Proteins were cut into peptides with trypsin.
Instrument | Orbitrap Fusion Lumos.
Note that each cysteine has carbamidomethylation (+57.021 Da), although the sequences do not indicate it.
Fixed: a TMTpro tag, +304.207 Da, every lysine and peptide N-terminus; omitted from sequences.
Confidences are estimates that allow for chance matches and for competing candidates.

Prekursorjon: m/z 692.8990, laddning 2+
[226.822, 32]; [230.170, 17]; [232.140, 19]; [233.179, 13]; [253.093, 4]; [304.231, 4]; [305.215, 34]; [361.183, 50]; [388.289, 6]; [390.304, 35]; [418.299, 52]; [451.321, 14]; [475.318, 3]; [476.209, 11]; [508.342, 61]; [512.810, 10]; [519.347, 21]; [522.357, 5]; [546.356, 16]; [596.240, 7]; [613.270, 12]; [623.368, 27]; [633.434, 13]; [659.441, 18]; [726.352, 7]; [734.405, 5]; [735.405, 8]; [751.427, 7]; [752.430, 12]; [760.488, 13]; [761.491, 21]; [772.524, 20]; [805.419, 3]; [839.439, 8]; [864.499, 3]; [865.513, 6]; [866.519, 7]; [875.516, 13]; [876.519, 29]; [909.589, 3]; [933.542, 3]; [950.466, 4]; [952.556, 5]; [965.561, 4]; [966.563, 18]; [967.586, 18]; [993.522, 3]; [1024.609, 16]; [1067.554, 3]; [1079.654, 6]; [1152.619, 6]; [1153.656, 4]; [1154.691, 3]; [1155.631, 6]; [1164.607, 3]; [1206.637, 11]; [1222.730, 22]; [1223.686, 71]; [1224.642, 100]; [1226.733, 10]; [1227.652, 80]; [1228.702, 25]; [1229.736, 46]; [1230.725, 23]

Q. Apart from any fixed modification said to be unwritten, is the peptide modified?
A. No, none to report.

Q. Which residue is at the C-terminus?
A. Arginine, R.

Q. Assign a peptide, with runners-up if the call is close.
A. LQLLHDEGR (99%)

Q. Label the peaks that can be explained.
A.
* 418.30 = b1
* 361.18 = y3
* 390.30 = a1
* 305.22 = cleaved tag
* 772.52 = b4
* 232.14 = y2
* 659.44 = b3
* 546.36 = b2
* 1024.61 = b6
* 613.27 = y5
* 476.21 = y4
* 512.81 = b6^2+
* 839.44 = y7
* 596.24 = y5-NH3
* 726.35 = y6
* 1153.66 = b7
* 950.47 = y8-NH3
* 909.59 = b5

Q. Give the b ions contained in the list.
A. b1, b2, b3, b4, b5, b6 and b7.